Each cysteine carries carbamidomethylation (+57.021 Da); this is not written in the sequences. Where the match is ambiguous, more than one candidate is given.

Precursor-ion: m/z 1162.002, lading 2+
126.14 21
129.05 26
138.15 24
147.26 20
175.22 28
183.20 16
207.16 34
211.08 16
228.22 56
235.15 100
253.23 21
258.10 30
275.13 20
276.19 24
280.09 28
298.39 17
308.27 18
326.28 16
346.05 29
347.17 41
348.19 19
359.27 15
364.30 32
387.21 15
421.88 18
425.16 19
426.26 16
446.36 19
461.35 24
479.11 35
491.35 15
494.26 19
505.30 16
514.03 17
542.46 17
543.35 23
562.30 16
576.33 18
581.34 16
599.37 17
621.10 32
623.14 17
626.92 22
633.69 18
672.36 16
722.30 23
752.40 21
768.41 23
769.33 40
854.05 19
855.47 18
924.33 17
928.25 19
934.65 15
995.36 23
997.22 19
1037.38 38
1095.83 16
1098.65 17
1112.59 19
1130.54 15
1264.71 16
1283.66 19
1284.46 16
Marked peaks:
147.26,y1
276.19,y2
347.17,y3
461.35,y4
621.10,y5
768.41,y6
928.25,y7
1112.59,y9
934.65,y15++
228.22,b2
359.27,b3
722.30,b6
997.22,b8
129.05,y1-H2O
258.10,y2-H2O
211.08,b2-NH3
576.33,b5-NH3
1264.71,b11-H2O
Suggested sequence: INMPHEDCITALCFCNAEK
Confidence: 0.99
Modifications: only the fixed ones; Explained intensity: 30%; Bond coverage: 13 of 18; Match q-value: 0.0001; Protein match: WD repeat-containing protein 75 (WDR75, Q8IWA0); Organism: Homo sapiens; Order taken from the database: I1-N2, H5-E6, D7-C8, I9-T10, A11-L12

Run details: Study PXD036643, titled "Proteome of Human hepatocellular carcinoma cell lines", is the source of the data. Sample organism: Homo sapiens. The sample: run type: fraction series; strain: HCCLM3; material: cultured cells; health: hepatocellular carcinoma; medium: DMEM with 10% fetal bovine serum; extract: whole-cell lysate tryptic peptides, high-pH reversed-phase fractionated; fraction: 4. Protein cleavage by trypsin. Instrument used: Q Exactive HF. Fragmentation used: HCD. Fragment tolerance: 0.5 m/z.